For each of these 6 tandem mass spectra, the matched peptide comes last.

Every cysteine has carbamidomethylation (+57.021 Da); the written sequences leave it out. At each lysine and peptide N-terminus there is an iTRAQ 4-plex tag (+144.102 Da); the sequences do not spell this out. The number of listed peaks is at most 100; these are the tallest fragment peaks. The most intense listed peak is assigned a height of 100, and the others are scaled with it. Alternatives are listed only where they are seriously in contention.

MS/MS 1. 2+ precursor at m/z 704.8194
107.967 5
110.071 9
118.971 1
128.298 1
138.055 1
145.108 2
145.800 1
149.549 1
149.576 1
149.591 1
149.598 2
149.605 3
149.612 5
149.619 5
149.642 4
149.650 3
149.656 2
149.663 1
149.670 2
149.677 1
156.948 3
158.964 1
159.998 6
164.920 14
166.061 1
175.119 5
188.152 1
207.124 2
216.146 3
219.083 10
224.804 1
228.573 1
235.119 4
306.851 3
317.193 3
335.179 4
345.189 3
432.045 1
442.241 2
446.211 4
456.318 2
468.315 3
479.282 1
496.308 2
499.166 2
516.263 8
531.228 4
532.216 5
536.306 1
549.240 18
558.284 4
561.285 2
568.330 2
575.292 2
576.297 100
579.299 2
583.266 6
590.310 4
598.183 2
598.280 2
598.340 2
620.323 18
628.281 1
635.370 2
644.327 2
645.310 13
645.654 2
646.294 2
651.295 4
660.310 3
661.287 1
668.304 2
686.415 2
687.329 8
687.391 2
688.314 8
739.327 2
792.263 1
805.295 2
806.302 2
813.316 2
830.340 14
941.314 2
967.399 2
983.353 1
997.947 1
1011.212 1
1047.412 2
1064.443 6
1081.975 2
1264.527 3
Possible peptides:
1. AEPHPCHTCR - 90%
Ion assignments:
- 110.07: immonium H
- 145.11: intact tag
- 175.12: y1
- 188.15: a1
- 216.15: b1
- 317.19: a2
- 345.19: b2
- 442.24: b3
- 561.29: b4-H2O
- 579.30: b4
- 813.32: y6-NH3
- 830.34: y6
- 967.40: y7
- 1064.44: y8

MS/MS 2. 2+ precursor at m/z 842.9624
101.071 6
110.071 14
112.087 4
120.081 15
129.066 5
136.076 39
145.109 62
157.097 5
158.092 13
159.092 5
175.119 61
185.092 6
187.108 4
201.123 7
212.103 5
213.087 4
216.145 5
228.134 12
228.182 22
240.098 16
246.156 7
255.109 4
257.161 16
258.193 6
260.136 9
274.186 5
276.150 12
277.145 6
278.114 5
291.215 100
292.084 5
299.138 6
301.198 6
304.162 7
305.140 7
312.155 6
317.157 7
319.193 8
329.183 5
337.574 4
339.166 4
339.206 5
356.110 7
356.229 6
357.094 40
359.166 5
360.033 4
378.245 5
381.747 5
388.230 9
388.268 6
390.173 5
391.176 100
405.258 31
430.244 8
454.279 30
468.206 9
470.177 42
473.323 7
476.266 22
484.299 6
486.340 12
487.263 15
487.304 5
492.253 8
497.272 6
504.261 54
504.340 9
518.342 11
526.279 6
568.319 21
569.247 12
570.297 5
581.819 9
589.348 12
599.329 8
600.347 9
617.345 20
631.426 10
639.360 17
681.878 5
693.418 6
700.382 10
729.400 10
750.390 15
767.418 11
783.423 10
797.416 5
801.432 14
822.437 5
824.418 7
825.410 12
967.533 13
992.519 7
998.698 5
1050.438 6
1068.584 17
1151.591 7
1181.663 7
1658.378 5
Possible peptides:
1. MDLLTTVQANYK - 99%
Ion assignments:
- 101.07: immonium Q
- 136.08: immonium Y
- 145.11: intact tag
- 274.19: y1-NH3
- 276.15: b1
- 291.22: y1
- 329.18: TVQ internal
- 391.18: b2
- 454.28: y2
- 476.27: a3
- 504.26: b3
- 526.28: y8-NH3++
- 568.32: y3
- 589.35: a4
- 599.33: b4-H2O
- 617.35: b4
- 639.36: y4
- 700.38: b5-H2O
- 750.39: y5-NH3
- 767.42: y5
- 801.43: b6-H2O
- 967.53: y7
- 1068.58: y8
- 1181.66: y9

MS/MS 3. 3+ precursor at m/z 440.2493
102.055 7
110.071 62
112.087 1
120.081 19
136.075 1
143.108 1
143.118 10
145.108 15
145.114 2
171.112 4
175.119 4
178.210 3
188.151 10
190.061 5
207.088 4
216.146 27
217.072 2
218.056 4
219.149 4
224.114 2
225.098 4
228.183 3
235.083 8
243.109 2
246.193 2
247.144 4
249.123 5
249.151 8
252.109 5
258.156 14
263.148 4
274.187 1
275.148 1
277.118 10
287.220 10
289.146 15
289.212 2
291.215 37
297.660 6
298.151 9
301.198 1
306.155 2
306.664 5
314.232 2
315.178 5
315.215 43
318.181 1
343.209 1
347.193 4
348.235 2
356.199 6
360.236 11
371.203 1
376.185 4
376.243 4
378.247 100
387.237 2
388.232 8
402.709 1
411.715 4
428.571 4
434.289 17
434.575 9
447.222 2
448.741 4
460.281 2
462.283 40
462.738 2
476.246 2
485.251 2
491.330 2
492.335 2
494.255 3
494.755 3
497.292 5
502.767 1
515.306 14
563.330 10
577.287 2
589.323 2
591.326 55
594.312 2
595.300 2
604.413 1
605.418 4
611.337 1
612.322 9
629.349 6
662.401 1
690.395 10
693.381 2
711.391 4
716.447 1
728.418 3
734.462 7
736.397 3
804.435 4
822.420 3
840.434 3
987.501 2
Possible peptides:
1. AVFEVNHSK - 99%
Ion assignments:
- 102.06: immonium E
- 110.07: immonium H
- 120.08: immonium F
- 145.11: intact tag
- 188.15: a1
- 207.09: HS-H2O internal
- 216.15: b1
- 219.15: VF-CO internal
- 224.11: NH-CO internal
- 225.10: HS internal
- 247.14: VF internal
- 249.12: FE-CO internal
- 249.15: y3-H2O++
- 252.11: NH internal
- 258.16: y3++
- 274.19: y1-NH3
- 277.12: FE internal
- 287.22: a2
- 291.22: y1
- 306.66: y4-NH3++
- 315.18: y4++
- 315.22: b2
- 356.20: y5-NH3++
- 360.24: y2-H2O
- 376.19: VFE internal
- 378.25: y2
- 434.29: a3
- 434.58: precursor-NH3+++
- 462.28: b3
- 462.74: b7-NH3++
- 494.26: y7-NH3++
- 494.76: y7-NH3++ isotope
- 497.29: y3-H2O
- 502.77: y7++
- 515.31: y3
- 563.33: a4
- 591.33: b4
- 611.34: y4-H2O
- 612.32: y4-NH3
- 629.35: y4
- 662.40: a5
- 690.40: b5
- 711.39: y5-NH3
- 728.42: y5
- 804.44: b6
- 840.43: y6-NH3
- 987.50: y7-NH3

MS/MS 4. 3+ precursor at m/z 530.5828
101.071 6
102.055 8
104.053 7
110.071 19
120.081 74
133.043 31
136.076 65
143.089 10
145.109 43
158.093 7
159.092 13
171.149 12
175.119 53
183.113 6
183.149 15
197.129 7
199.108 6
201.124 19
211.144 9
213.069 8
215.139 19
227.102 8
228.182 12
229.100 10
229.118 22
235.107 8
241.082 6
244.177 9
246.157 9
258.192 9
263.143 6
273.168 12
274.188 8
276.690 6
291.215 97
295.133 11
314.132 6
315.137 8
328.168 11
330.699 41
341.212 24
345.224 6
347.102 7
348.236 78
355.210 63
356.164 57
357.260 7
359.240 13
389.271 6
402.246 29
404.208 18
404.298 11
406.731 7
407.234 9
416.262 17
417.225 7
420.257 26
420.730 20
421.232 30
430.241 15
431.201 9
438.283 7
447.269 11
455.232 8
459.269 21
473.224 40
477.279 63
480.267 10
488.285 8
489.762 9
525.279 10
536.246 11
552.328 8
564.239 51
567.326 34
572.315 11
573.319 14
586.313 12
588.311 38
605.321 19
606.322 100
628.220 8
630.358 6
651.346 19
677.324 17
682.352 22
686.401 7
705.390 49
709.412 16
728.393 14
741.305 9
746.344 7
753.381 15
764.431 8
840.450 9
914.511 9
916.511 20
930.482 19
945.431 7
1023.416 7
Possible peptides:
1. QMCICADFEK - 99%
Ion assignments:
- 101.07: immonium Q
- 102.06: immonium E
- 104.05: immonium M
- 120.08: immonium F
- 133.04: immonium C(cam)
- 145.11: intact tag
- 273.17: b1
- 274.19: y1-NH3
- 291.22: y1
- 347.10: CAD internal
- 402.25: y2-H2O
- 404.21: b2
- 420.26: y2
- 536.25: a3
- 564.24: b3
- 567.33: y3
- 677.32: b4
- 682.35: y4
- 1023.42: b7

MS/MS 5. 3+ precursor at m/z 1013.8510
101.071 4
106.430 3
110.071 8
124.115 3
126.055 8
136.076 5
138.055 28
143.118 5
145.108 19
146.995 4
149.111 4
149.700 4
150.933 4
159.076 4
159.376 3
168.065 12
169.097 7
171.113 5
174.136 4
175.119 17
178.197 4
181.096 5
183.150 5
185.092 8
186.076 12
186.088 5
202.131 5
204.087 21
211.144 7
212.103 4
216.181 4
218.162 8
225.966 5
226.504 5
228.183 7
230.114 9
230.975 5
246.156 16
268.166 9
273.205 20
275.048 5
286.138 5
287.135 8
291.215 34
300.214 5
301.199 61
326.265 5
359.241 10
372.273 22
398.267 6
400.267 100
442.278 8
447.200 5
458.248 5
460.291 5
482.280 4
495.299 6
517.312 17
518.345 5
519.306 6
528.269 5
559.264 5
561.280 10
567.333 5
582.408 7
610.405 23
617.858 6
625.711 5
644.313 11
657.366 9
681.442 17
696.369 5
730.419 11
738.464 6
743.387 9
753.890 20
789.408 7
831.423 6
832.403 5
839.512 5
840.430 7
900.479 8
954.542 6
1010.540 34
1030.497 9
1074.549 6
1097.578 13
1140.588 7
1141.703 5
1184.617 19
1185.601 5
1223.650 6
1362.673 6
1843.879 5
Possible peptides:
1. TITSQWKEEDATLSSPAVVM(+15.99)PTMGR - 85%
2. TITSQWKEEDATLSSPAVVMPTM(+15.99)GR - 5%
Same sequence; the site is what is uncertain.
Ion assignments for the leading candidate:
- 101.07: immonium Q
- 145.11: intact tag
- 175.12: y1
- 218.16: a1
- 246.16: b1
- 359.24: b2
- 442.28: b3-H2O
- 447.20: y4-NH3
- 460.29: b3
- 561.28: y5
- 567.33: b7++
- 657.37: b5-H2O
- 696.37: b9++
- 743.39: y7-CH4SO
- 753.89: b10++
- 789.41: b11++
- 831.42: b12-NH3++
- 1010.54: y10-CH4SO
- 1074.55: y10
- 1097.58: y11-CH4SO
- 1184.62: y12-CH4SO

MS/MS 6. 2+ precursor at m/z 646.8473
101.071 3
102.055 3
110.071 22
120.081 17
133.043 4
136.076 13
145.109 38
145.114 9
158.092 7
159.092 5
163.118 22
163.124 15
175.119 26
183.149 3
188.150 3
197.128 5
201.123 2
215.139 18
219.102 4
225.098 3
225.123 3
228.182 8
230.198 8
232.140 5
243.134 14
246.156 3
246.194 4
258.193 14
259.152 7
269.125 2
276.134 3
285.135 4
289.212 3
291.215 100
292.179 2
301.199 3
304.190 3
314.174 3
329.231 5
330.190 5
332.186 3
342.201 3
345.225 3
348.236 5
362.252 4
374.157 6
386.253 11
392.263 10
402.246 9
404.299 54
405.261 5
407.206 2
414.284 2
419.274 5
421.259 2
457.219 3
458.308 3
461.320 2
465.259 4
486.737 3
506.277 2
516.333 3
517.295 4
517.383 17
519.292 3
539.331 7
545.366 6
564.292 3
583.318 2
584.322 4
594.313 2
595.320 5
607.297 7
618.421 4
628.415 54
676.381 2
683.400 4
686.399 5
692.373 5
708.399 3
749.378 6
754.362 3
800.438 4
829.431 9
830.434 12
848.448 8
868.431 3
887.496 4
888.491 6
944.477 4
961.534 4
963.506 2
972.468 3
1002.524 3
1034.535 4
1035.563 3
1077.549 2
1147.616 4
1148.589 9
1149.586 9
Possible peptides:
1. NAYNFFTK - 99%
Ion assignments:
- 120.08: immonium F
- 136.08: immonium Y
- 145.11: intact tag
- 259.15: b1
- 291.22: y1
- 330.19: b2
- 392.26: y2
- 465.26: a3
- 539.33: y3
- 607.30: b4
- 686.40: y4
- 754.36: b5
- 800.44: y5
- 963.51: y6
- 1034.54: y7

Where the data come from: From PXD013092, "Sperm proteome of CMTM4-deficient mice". The material is from Mus musculus. The digest was prepared with trypsin. Instrument | Q Exactive.